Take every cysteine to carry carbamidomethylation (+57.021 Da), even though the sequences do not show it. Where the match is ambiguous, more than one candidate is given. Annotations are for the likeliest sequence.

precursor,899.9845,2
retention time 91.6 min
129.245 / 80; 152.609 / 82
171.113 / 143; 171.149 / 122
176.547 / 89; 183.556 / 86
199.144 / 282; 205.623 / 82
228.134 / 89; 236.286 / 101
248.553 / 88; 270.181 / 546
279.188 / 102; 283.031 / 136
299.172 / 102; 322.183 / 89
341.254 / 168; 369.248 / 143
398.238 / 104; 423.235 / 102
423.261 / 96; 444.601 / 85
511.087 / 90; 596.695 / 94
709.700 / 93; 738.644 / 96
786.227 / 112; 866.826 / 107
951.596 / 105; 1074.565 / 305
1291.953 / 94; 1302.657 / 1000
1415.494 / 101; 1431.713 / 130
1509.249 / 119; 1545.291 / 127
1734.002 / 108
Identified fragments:
y2 322.183
y3 423.235
y9 1074.565
y11 1302.657
b2 199.144
b3 270.181
b4 369.248
a2 171.149
a4 341.254
internal VA 171.113
internal VQ 228.134
internal AVQ 299.172
internal VAVQ 398.238
Shortlist:
1. VVAVQPMPQNVNVTFR | probable
Chemical formula: C80H131N23O22S
Calculated monoisotopic mass: 1797.9560 Da
Intensity explained: 57%
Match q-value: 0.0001
Protein match: Starch-binding domain-containing protein 1 (stbd1, A0A671W389)
Location: 1110-1125
Taxon: Sparus aurata
Measured neutral mass: 1797.954 Da

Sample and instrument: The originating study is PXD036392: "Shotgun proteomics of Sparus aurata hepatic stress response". Source species: Sparus aurata. Sample conditions: material: liver; trial: net handling; time: 45 days. Proteins were proteolysed with trypsin. MS/MS acquired on Q Exactive.